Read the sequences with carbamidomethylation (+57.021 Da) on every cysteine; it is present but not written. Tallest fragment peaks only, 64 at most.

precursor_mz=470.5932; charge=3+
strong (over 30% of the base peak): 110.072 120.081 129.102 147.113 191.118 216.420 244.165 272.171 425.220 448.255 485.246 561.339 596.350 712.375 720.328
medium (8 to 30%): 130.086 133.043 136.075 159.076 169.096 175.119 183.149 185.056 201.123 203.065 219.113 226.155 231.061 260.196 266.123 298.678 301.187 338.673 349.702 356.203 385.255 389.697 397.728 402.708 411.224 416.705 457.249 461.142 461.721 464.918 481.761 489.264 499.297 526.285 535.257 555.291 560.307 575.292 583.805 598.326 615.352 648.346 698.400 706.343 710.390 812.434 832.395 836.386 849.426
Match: RAQEINHLFGPK
Match probability: 0.99
Modifications: none
Calculated monoisotopic mass: 1408.7575 Da
Precursor error: +0.2 ppm
Share of listed intensity explained: 52%
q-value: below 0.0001
Protein match: Aspartoacylase (Aspa, Q8R3P0)
Protein positions: 91-102
Protein's organism: Mus musculus
Measured neutral mass: 1408.758 Da
Fragment assignments:
ion	m/z
Imm-H	110.072
Imm-F	120.081
y1-H2O	129.102
y1-NH3	130.086
y1	147.113
y2-H2O	226.155
y2	244.165
y3	301.187
y6^2+	349.702
b3	356.203
b7-NH3^2+	416.705
b7^2+	425.220
y4	448.255
a4	457.249
p-NH3^3+	464.918
b8^2+	481.761
b4	485.246
b9^2+	555.291
y5	561.339
b10-NH3^2+	575.292
b10^2+	583.805
b5	598.326
y6	698.400
b6	712.375
y7	812.434
b7	849.426
Likely interfering peptide: DDNPNLPR, 2+, precursor 470.73. Ions: y1 175.119, b2 231.061, y2 272.171, y3 385.255, y4 499.297, y5 596.350, y6 710.390

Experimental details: Origin (species): Mus musculus. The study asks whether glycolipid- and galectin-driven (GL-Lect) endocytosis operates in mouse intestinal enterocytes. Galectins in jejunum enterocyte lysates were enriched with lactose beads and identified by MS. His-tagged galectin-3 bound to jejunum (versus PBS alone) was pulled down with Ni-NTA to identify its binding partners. Conditions of this sample: strain: C57BL/6; material: jejunum enterocytes. Proteins were digested with trypsin. Fragmentation: HCD.